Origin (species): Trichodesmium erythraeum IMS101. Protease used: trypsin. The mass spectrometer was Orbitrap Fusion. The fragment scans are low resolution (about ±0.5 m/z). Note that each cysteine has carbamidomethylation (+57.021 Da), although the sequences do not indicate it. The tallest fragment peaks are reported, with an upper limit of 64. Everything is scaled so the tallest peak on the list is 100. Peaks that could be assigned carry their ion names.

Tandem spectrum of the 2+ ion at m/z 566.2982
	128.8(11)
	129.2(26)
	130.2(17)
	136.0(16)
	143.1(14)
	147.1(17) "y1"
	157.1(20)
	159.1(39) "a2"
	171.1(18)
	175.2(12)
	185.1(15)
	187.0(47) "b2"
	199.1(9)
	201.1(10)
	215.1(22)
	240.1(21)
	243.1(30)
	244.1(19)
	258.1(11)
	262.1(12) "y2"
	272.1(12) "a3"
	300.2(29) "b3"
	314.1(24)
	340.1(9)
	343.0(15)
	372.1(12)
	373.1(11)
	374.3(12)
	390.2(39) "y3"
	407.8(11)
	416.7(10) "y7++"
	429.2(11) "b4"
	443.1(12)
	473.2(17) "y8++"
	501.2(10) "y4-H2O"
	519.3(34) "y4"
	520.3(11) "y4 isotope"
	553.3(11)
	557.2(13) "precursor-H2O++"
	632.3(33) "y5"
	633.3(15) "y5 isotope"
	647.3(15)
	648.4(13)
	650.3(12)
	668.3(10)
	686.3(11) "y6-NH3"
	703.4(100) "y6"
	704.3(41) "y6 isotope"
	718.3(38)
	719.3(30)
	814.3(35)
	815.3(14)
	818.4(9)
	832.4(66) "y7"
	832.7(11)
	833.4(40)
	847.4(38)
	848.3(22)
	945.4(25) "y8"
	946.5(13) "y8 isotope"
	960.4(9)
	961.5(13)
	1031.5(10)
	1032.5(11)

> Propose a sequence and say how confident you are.
DALEALEKDK
Posterior probability: 99%

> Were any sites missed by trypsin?
1 missed: after K8.

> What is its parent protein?
Short-chain dehydrogenase/reductase SDR (Tery_1795, Q114M0), residues 215 to 224.

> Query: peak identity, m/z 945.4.
m/z 945.4: y8, the last 8 residues (LEALEKDK), charge 1+.

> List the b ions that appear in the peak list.
b2, b3 and b4.